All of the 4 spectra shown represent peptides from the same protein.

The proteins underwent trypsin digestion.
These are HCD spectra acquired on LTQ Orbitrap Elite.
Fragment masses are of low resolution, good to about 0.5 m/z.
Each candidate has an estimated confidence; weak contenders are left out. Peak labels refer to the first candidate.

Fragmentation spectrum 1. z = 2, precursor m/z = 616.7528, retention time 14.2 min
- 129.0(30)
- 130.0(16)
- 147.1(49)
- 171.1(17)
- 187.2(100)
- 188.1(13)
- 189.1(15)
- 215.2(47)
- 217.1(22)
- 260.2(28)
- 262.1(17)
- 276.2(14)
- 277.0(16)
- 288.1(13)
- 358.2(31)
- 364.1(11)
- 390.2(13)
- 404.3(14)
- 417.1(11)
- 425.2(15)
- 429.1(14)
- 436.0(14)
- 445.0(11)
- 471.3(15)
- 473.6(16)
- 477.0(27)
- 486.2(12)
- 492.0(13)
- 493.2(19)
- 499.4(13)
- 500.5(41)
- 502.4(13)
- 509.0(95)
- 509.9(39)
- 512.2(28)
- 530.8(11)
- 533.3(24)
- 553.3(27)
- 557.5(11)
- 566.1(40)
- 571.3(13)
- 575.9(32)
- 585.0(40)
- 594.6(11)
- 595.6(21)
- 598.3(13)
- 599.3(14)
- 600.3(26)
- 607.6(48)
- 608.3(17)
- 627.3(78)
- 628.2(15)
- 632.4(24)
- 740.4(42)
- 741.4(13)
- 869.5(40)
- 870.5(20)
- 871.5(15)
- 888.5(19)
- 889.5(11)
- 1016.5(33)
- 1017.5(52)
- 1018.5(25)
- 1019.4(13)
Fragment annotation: 147.1 -> y1, 189.1 -> a2, 217.1 -> b2, 262.1 -> y2, 364.1 -> b3, 425.2 -> y3, 493.2 -> b4, 509.0 -> y8++, 512.2 -> y4, 607.6 -> prec-H2O++, 627.3 -> y5, 628.2 -> y5 M+1, 740.4 -> y6, 741.4 -> y6 M+1, 869.5 -> y7, 870.5 -> y7 M+1, 1016.5 -> y8
Sequence: TDM[Oxidation]ELDSYDK
Assignment confidence: secure, 99%

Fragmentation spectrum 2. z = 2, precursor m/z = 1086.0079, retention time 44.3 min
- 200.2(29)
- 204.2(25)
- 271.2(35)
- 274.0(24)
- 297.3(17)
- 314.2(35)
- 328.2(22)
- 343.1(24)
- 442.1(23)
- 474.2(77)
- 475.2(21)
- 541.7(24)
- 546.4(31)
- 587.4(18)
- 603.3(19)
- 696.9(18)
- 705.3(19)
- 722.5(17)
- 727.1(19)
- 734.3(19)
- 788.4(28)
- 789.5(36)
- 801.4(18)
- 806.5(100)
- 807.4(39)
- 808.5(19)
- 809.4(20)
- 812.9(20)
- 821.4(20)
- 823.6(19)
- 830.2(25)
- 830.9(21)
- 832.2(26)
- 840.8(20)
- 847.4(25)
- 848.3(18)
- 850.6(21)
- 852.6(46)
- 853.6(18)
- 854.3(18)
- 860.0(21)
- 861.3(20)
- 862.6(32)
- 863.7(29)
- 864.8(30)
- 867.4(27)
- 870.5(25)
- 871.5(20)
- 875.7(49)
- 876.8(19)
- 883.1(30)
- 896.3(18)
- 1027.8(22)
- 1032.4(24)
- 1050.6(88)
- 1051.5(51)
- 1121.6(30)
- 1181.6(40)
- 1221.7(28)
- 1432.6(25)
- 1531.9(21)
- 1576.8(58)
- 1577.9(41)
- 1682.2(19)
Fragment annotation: 200.2 -> b2, 204.2 -> y2, 297.3 -> b3-NH3, 314.2 -> b3, 546.4 -> y5, 722.5 -> b7-H2O, 788.4 -> y7-H2O, 806.5 -> y7, 807.4 -> y7 M+1, 809.4 -> b8-H2O, 823.6 -> y14++, 870.5 -> b15++, 1050.6 -> y9, 1051.5 -> y9 M+1, 1121.6 -> b10, 1181.6 -> y10
Sequence: AKNPDDVSYMPFPYNIDGK
Assignment confidence: secure, 99%

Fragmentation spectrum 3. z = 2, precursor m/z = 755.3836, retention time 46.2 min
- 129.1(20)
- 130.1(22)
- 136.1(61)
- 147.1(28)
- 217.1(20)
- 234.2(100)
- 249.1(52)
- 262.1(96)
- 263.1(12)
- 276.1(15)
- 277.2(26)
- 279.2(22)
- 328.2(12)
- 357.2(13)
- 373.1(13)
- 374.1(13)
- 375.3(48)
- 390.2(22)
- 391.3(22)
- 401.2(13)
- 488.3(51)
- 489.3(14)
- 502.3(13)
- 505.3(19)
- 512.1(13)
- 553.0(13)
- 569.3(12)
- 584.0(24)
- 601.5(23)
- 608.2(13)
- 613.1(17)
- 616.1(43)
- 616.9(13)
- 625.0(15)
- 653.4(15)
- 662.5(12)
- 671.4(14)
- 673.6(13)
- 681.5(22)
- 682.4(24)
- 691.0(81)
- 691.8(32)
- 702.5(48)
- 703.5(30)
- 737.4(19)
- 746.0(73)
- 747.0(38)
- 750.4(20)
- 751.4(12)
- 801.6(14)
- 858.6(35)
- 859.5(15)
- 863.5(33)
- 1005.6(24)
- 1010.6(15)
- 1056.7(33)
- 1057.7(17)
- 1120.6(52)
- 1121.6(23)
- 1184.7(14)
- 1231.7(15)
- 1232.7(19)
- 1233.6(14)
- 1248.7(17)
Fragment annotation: 129.1 -> y1-H2O, 147.1 -> y1, 234.2 -> a2, 262.1 -> b2 or y2, 357.2 -> y3-H2O, 373.1 -> b3-NH3, 375.3 -> y3, 390.2 -> b3, 401.2 -> y7++, 488.3 -> y4, 489.3 -> y4 M+1, 505.3 -> b4, 601.5 -> y5, 625.0 -> y11++, 702.5 -> y6, 746.0 -> prec-H2O++, 801.6 -> y7, 858.6 -> y8, 859.5 -> y8 M+1, 1005.6 -> y9, 1120.6 -> y10, 1121.6 -> y10 M+1, 1248.7 -> y11 or b11
Sequence: NFQDM[Oxidation]GVTLLIDK
Assignment confidence: secure, 99%

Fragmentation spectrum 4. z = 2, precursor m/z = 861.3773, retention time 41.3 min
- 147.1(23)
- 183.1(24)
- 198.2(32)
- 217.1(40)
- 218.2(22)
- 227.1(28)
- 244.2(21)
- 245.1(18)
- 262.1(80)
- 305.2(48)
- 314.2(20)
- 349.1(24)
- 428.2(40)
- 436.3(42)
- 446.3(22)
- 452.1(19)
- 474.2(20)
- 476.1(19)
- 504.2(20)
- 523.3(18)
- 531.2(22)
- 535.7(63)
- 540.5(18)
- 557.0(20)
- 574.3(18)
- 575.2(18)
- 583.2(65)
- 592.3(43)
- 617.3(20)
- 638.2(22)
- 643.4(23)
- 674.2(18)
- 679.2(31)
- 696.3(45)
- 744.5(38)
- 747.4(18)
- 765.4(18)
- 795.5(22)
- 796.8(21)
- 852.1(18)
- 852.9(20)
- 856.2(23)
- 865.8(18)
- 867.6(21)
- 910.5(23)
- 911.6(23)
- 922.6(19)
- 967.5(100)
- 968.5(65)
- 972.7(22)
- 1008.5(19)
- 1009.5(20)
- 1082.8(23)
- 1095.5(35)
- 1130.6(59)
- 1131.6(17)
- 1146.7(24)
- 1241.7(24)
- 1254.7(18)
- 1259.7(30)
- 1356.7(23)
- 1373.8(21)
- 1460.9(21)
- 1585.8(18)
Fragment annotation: 147.1 -> y1, 218.2 -> y2, 244.2 -> b2-H2O, 262.1 -> b2, 305.2 -> y3, 349.1 -> b3, 436.3 -> y4, 446.3 -> b4-NH3, 557.0 -> y10-H2O++, 574.3 -> b5-H2O, 575.2 -> b5-NH3, 583.2 -> y5, 592.3 -> b5, 696.3 -> y6, 795.5 -> y7, 910.5 -> y8, 967.5 -> y9, 968.5 -> y9 M+1, 1008.5 -> b9-H2O, 1009.5 -> b9-NH3, 1130.6 -> y10, 1131.6 -> y10 M+1, 1241.7 -> y11-H2O, 1259.7 -> y11, 1356.7 -> y12-NH3, 1373.8 -> y12
Sequence: M[Oxidation]NSNEYGDVLFMSAK
Assignment confidence: secure, 99%

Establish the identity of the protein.
Extracellular solute-binding protein family 1 (Ccel_2997, B8I8V9, Ruminiclostridium cellulolyticum).

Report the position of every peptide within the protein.
TDMELDSYDK (63-72), MNSNEYGDVLFMSAK (106-120), AKNPDDVSYMPFPYNIDGK (303-321), NFQDMGVTLLIDK (378-390).

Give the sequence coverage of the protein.
Residues covered: 57; residues in the protein: 462; coverage: 12%.